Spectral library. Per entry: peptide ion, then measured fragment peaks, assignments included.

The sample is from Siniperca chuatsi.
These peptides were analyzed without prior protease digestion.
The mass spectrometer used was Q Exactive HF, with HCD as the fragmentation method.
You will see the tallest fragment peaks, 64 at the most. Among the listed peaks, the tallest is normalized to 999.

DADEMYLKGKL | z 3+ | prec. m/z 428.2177
102.056 41 Imm-E
104.053 96 Imm-M
110.071 16
113.071 21
114.055 30
116.071 17
120.081 50
124.040 18
127.032 28
129.102 340
132.102 70 y1+
136.076 153 Imm-Y
141.066 191
142.050 31
147.113 20
149.045 107
159.077 805 a2+
167.056 103
167.080 30
169.060 32 b2-H2O+
181.061 72
185.093 25
186.124 97
187.071 222 b2+
199.072 33
202.065 37
204.134 20
208.954 25
217.082 236
225.043 33
233.096 43
242.186 81 y2-H2O+
245.077 360
249.159 28
260.199 26 y2+
261.091 20
267.063 25
267.116 63
295.111 59
302.098 18 b3+
314.218 101 int(KGK)
316.114 22 int(ADE)
317.219 82 y3+
341.018 188
342.997 21
359.029 999
361.235 56 y6++
376.117 75 int(DEM)
393.203 22
406.143 16
408.194 20 int(MYL)
416.536 21
425.728 21
445.313 150 y4+
462.271 23 int(YLKG)
482.271 72 y8-H2O++
491.275 22 y8++
539.178 22 int(DEMY)
548.790 44 y9++
558.398 102 y5+
590.365 46
591.361 16
721.464 122 y6+
852.502 61 y7+
Confidence: confident

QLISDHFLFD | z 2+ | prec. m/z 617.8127
101.071 37 a1+
102.055 68
110.072 166 Imm-H
116.034 33 y1-H2O+
120.081 999 Imm-F
129.066 37
129.102 411
134.045 105 y1+
136.076 76
159.092 39
169.133 34
183.150 30
196.144 109
197.128 245
201.123 60 int(IS)
214.155 321 a2+
224.139 102 b2-H2O+
225.123 46 b2-NH3+
229.118 29
233.165 84 int(FL-CO)
240.134 46
242.149 117 b2+
261.160 73 int(FL)
281.113 312 y2+
285.134 57 int(HF)
302.823 63
310.211 37
322.115 33 int(SDH-H2O)
324.676 38
338.207 32 b3-NH3+
338.674 341 b6-H2O++
340.123 88 int(SDH)
343.188 39
355.238 37 b3+
398.214 80
398.709 30
400.159 31 int(DHF)
412.209 319 b7-H2O++
425.220 28
453.210 51 int(ISDH)
459.198 49
468.747 88 b8-H2O++
469.183 27
487.194 134 int(SDHF)
539.283 91 b5-H2O+
540.279 29
572.286 84
573.283 31
589.380 47
600.272 213
601.283 48
649.328 59
676.340 185 b6-H2O+
677.330 176 b6-NH3+
685.366 35
694.354 41 b6+
713.362 82
747.346 37
795.415 30
796.398 71
823.408 57 b7-H2O+
824.393 171 b7-NH3+
937.473 118 b8-NH3+
993.464 44 y8+
Confidence: confident

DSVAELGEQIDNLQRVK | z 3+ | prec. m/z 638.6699
102.055 212 Imm-E
104.053 102
110.072 55
120.081 489
129.102 999 y1-H2O+
130.050 138
136.076 242
143.118 75 int(VA-CO)
147.113 97 y1+
148.061 114
155.082 60
155.118 61
159.077 68 int(GE-CO)
159.113 80
171.113 131 int(VA)
173.092 112 int(AE-CO)
175.072 268 a2+
185.055 76 b2-H2O+
187.071 126 int(GE)
201.087 244 int(AE)
201.122 84
203.066 308 b2+
213.087 55
215.139 107 int(EL-CO)
218.150 125
227.103 56
228.171 55 y2-H2O+
240.135 80
243.133 66 int(EL)
246.182 62 y2+
256.129 132
284.124 471 b3-H2O+
300.156 113 int(VAE)
302.134 180 b3+
315.130 97 int(GEQ)
317.218 56
373.171 72 b4+
402.283 85 y3+
422.620 128
428.210 54
478.272 66
530.345 83 y4+
542.791 68
557.326 69 y9++
601.358 63
601.530 91
601.784 71
621.844 59 y10++
650.355 352 y11++
706.896 327 y12++
757.473 180 y6+
759.016 68
759.331 59
762.415 100 y13-H2O++
771.418 223 y13++
806.938 488 y14++
827.439 77
855.474 61 y7-NH3+
856.474 122 y15++
872.497 229 y7+
985.577 123 y8+
986.594 59
1113.640 103 y9+
1299.707 74 y11+
Confidence: confident

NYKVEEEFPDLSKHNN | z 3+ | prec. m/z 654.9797
102.055 159 Imm-E
110.072 155 Imm-H
116.071 47
120.081 999 Imm-F
129.102 560
133.061 52 y1+
136.076 165 Imm-Y
141.102 50
158.092 61
169.097 45
169.134 41
185.092 77 int(PD-CO)
186.088 65
197.129 55
199.108 54
201.123 60 int(LS)
213.087 282 int(PD)
215.140 47
226.155 41
227.102 82
229.119 58 int(VE)
230.077 52 y2-NH3+
231.124 52
233.092 45
241.082 56 int(EE-H2O)
247.103 72 y2+
250.119 271 a2+
252.109 55 int(HN)
255.109 41
259.093 78 int(EE)
267.109 73
278.114 91 b2+
326.172 59 int(PDL)
356.691 42 y6++
367.136 41 y3-NH3+
384.163 274 y3+
389.184 41 b3-NH3+
405.709 63
454.218 137 y8-NH3++
462.731 429 y8++
487.198 54
505.281 79 b4+
512.256 62 y4+
536.268 69 y9++
541.299 57 int(PDLSK)
563.291 42
599.288 152 y5+
615.299 106
634.320 42 b5+
660.346 101
695.347 52 y6-NH3+
712.376 133 y6+
740.841 96
762.364 55
763.362 99 b6+
792.398 59
793.366 43
810.388 66
827.399 146 y7+
874.386 41 b7-H2O+
892.404 200 b7+
907.430 110 y8-NH3+
924.455 322 y8+
1039.478 69 b8+
Confidence: confident

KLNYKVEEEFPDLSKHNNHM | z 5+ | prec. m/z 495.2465
102.055 333 Imm-E
104.053 119 Imm-M
110.072 150 Imm-H
116.071 243
120.066 210
120.081 999 Imm-F
129.102 992
130.050 49
136.076 179 Imm-Y
143.081 59
147.113 61
156.077 49
157.134 78
173.129 170
183.113 50
185.092 99
187.145 68
191.085 51
199.107 49
201.123 389
202.065 107
213.087 238
217.082 104
227.102 55
229.118 193
240.135 62
241.082 102
242.187 51 b2+
244.146 58
259.092 63
287.118 50 y2+
316.152 77 int(DLS)
330.201 210
398.189 202 y10+++
434.195 52 y7++
452.612 130
457.575 55
486.606 106
487.295 71
489.955 156
490.738 88 y8++
502.776 57 b8++
503.275 57 b8++ iso1
519.295 54 b4+
522.249 54
531.254 65
536.318 51
548.254 136 y9++
553.298 67
558.285 56 b9-H2O++
567.294 112 b9++
569.309 64
588.324 67
588.650 115
596.778 256 y10++
607.266 52
615.354 125
628.318 54
637.326 59
642.360 78
652.262 87 y5+
679.876 79
686.857 99
826.479 51
Confidence: confident